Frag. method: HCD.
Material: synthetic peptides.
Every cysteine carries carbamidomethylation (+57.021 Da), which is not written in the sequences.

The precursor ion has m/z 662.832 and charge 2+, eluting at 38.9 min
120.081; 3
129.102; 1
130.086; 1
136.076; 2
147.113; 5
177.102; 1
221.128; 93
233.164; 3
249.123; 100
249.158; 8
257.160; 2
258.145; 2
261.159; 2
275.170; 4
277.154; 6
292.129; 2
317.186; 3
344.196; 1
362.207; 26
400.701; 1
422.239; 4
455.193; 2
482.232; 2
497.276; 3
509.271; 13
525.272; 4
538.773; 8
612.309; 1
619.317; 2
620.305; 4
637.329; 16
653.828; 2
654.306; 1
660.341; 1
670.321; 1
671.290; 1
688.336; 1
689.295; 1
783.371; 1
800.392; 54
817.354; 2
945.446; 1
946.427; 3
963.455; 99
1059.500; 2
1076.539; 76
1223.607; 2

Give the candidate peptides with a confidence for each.
TFIYYQSFQK
P(correct): 0.99

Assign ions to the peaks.
  249.123 b2
  963.455 y7
  221.128 a2
  1076.539 y8
  800.392 y6
  362.207 b3
  637.329 y5
  509.271 y4
  249.158 internal IY-CO
  538.773 y8 2+
  277.154 internal IY
  147.113 y1
  422.239 y3
  525.272 b4
  275.170 y2
  620.305 y5-NH3
  233.164 internal FI-CO
  120.081 imm F
  946.427 y7-NH3
  497.276 a4
  136.076 imm Y
  653.828 p-H2O 2+
  258.145 y2-NH3
  455.193 internal YYQ
  1223.607 y9
  261.159 internal FI
  619.317 y5-H2O
  482.232 y7 2+
  292.129 internal YQ
  257.160 y2-H2O
  130.086 y1-NH3
  688.336 b5
  129.102 y1-H2O
  612.309 y9 2+
  400.701 y6 2+
  783.371 y6-NH3
  660.341 a5
  670.321 b5-H2O
  945.446 y7-H2O
  344.196 b3-H2O

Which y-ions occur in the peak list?
y1, y2, y3, y4, y5, y6, y7, y8 and y9.

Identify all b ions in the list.
b2, b3, b4 and b5.

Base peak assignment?
m/z 249.123 represents b2, namely the first 2 residues (TF), charge 1+.